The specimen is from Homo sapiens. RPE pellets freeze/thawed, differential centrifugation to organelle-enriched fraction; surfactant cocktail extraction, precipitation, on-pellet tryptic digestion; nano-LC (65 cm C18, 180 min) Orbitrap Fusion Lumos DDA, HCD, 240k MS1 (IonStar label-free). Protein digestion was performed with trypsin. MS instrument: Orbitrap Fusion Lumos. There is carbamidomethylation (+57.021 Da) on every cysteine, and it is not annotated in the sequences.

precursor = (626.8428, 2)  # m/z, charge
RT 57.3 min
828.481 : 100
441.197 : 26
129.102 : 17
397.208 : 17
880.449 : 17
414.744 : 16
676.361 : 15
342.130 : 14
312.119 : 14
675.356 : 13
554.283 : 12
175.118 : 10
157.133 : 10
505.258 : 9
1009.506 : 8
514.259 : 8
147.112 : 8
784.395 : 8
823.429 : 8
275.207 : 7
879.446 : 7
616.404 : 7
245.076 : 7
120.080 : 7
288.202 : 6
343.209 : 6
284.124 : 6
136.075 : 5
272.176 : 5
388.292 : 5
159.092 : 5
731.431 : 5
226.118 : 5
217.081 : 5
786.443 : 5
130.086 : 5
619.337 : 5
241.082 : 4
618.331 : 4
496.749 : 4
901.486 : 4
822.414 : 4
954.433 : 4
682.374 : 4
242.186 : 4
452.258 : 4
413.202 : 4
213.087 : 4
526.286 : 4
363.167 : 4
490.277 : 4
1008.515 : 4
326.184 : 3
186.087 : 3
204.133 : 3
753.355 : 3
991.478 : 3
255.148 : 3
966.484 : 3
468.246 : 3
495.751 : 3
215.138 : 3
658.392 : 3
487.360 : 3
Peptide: (pyro)-QEAIPDEVIKK
Assignment confidence: 0.99
Competing matches: n/a
Mods: cyclisation to pyroglutamate on the N-terminus | Chemical formula: C56H93N13O19 | Theoretical neutral mass: 1251.6711 Da | From protein: Insulin-degrading enzyme (IDE, P14735) | Position in protein: 502-512 | Taxon: Homo sapiens | Order not fixed by the main ion series: Q1-E2
What each peak is: 129.102 -> y1-H2O, 130.086 -> y1-NH3, 147.112 -> y1, 213.087 -> a2, 241.082 -> b2, 275.207 -> y2, 284.124 -> a3, 312.119 -> b3, 342.130 -> int PDE, 388.292 -> y3, 397.208 -> int AIPD, 414.744 -> y7^2, 441.197 -> int PDEV, 487.360 -> y4, 554.283 -> int PDEVI, 616.404 -> y5, 618.331 -> p-NH3^2, 682.374 -> int PDEVIK, 731.431 -> y6, 828.481 -> y7
Further peaks fit a co-eluting peptide: DEQGFGGAFPAR, charge 2, m/z 626.29; its peaks: 175.118 -> y1, 245.076 -> b2, 343.209 -> y3, 490.277 -> y4, 675.356 -> y7, 879.446 -> y9